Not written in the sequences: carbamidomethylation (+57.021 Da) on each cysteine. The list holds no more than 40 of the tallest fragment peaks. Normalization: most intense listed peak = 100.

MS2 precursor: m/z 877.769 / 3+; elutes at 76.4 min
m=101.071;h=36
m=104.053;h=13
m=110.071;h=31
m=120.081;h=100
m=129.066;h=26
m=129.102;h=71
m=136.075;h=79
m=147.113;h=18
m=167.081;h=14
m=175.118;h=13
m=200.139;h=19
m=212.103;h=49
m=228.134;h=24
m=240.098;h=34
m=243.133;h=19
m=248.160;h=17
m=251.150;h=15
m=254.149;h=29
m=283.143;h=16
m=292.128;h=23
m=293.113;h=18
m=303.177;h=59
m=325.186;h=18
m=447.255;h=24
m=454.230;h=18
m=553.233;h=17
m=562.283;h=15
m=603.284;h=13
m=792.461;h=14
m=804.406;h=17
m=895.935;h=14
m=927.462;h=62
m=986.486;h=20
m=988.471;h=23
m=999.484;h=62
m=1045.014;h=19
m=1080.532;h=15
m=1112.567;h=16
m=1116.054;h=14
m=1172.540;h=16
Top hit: ASLEAAIADAEQRGEMAIK(glut)DAQTK 35%
Precursor neutral mass: 2630.285 Da
Peak annotations:
m=101.071;h=36 imm. Q
m=104.053;h=13 imm. M
m=110.071;h=31 unassigned
m=120.081;h=100 unassigned
m=129.066;h=26 unassigned
m=129.102;h=71 y_1-H2O+
m=136.075;h=79 unassigned
m=147.113;h=18 y_1+
m=167.081;h=14 unassigned
m=175.118;h=13 unassigned
m=200.139;h=19 unassigned
m=212.103;h=49 unassigned
m=228.134;h=24 unassigned
m=240.098;h=34 unassigned
m=243.133;h=19 unassigned
m=248.160;h=17 y_2+
m=251.150;h=15 unassigned
m=254.149;h=29 b_3-H2O+
m=283.143;h=16 unassigned
m=292.128;h=23 unassigned
m=293.113;h=18 unassigned
m=303.177;h=59 unassigned
m=325.186;h=18 unassigned
m=447.255;h=24 y_4+
m=454.230;h=18 b_5-H2O+
m=553.233;h=17 unassigned
m=562.283;h=15 y_5+
m=603.284;h=13 unassigned
m=792.461;h=14 unassigned
m=804.406;h=17 y_6+
m=895.935;h=14 unassigned
m=927.462;h=62 unassigned
m=986.486;h=20 unassigned
m=988.471;h=23 y_17++
m=999.484;h=62 unassigned
m=1045.014;h=19 y_18++
m=1080.532;h=15 y_19++
m=1112.567;h=16 unassigned
m=1116.054;h=14 y_20++
m=1172.540;h=16 unassigned

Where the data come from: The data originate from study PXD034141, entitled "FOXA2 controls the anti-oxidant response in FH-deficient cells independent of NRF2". Species of origin: Mus musculus. Sample conditions: strain: Fh1-/- clone 1 cell line; material: cells; genotype: Fh1 knockout; time: 48 hours culture; extract: RIME immunoprecipitation, on-bead tryptic digest. Enzyme used for proteolysis: trypsin. Fragmentation by HCD; spectra measured on Q Exactive HF.